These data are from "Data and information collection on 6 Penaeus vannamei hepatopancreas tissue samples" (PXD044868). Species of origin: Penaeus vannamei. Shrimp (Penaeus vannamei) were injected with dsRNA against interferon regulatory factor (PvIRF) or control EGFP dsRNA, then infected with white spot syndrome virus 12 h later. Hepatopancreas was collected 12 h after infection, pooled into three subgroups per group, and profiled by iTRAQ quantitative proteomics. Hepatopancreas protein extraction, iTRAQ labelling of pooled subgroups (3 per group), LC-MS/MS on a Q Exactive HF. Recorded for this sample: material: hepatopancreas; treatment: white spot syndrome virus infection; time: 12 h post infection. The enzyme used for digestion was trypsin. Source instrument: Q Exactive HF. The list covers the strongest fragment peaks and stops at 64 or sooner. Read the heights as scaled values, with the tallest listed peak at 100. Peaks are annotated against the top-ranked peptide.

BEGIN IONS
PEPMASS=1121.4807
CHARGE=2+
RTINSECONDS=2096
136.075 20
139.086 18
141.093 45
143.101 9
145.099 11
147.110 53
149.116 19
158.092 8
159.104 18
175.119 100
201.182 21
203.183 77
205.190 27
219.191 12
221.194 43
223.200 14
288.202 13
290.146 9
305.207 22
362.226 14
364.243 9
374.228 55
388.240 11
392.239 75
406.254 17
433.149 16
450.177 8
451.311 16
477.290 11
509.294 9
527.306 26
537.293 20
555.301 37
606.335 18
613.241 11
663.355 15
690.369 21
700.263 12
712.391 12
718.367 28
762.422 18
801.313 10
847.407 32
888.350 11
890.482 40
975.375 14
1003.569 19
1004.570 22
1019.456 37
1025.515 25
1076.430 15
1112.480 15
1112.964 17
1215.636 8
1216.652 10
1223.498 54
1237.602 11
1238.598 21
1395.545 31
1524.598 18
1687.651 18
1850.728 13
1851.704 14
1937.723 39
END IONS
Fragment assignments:
| m/z | ion |
|---|---|
| 175.119 | y1 +R |
| 290.146 | y2 +D |
| 450.177 | y3 +C[Carbamidomethyl] |
| 613.241 | y4 +Y |
| 700.263 | y5 +S |
| 801.313 | y6 +T |
| 888.350 | y7 +S |
| 975.375 | y8 +S |
| 1076.430 | y9 +T |
| 1223.498 | y10 +F |
| 1395.545 | y12 +GD |
| 1524.598 | y13 +E |
| 1687.651 | y14 +Y |
| 1850.728 | y15 +Y |
| 392.239 | b1 +[iTRAQ8plex]-S |
| 555.301 | b2 +Y |
| 718.367 | b3 +Y |
| 847.407 | b4 +E |
| 1019.456 | b6 +GD |
| 158.092 | y1-NH3 |
| 433.149 | y3-NH3 |
| 537.293 | b2-H2O |
| 364.243 | a1 |
| 527.306 | a2 |
| 690.369 | a3 |
| 1112.480 | parent-H2O++ |
| 1112.964 | parent-NH3++ |
| 136.075 | immonium Y |
Putative peptide: [iTRAQ8plex]-SYYEGDFTSSTSYC[Carbamidomethyl]DR
Chance of being right: 99%
PTMs: an iTRAQ 8-plex tag on the N-terminus and carbamidomethylation on C14; Formula: C89[13C]7H136N23[15N]O36S; Monoisotopic mass: 2240.9475 Da; Precursor error: -0.3 ppm; Share of listed intensity explained: 46%; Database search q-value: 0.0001; From protein: Dipeptidyl peptidase 1 (C7M84_019188, A0A423SFG7); Position in protein: 97-112; Taxon: Penaeus vannamei; Cleavage: one end was not made by the enzyme; Residues the ladder does not order: G5-D6